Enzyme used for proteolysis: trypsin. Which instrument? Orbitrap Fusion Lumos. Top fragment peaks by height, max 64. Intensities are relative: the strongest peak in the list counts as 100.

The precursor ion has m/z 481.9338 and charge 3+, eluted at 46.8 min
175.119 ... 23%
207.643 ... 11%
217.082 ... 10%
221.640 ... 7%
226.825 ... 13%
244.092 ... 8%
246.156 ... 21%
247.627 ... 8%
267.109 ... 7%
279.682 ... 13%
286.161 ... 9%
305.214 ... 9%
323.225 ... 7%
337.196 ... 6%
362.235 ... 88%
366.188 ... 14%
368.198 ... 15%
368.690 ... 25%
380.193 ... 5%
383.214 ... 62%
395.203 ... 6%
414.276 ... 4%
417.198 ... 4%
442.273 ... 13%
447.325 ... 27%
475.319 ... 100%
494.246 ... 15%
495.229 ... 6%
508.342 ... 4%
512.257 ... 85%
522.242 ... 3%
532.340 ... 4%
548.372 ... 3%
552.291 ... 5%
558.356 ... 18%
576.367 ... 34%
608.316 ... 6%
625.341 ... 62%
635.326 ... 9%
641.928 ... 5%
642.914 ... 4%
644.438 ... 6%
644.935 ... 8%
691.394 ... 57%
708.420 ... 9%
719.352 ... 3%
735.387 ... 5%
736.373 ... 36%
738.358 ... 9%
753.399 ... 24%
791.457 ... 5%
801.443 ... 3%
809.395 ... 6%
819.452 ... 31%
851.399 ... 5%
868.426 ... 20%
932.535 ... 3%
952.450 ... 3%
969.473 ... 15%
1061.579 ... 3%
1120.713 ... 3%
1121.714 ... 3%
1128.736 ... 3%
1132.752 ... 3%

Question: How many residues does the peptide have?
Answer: The peptide has 10 residues.

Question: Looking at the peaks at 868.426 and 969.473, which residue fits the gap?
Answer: The distance between the peaks is 101.047, which fits the residue mass of threonine (T), 101.048.

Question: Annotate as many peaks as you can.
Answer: {"y1": 175.119, "y2": 246.156, "y3": 383.214, "y4": 512.257, "y5": 625.341, "y6": 753.399, "y7": 868.426, "y8": 969.473, "b1": 362.235, "b2": 475.319, "b3": 576.367, "b4": 691.394, "b5": 819.452, "b6": 932.535, "b7": 1061.579, "y3-17": 366.188, "y4-18": 494.246, "y4-17": 495.229, "y4-18^2": 247.627, "y5-17": 608.316, "y6-18": 735.387, "y6-17": 736.373, "y6-18^2": 368.198, "y6-17^2": 368.690, "y7-17": 851.399, "y8-17": 952.450, "b3-18": 558.356, "b5-18": 801.443, "a2": 447.325, "a3": 548.372, "a5": 791.457, "internal-TD": 217.082, "internal-DQ": 244.092, "internal-EH": 267.109, "internal-LEH": 380.193, "cleaved tag": 305.214}

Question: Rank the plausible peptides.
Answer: [+304.2071]-GITDQLEHAR - very strong

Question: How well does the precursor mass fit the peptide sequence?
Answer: We calculate m/z 481.9340, so the error is -0.5 ppm.

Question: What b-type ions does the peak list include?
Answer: b1, b2, b3, b4, b5, b6 and b7.

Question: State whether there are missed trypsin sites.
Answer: None were missed.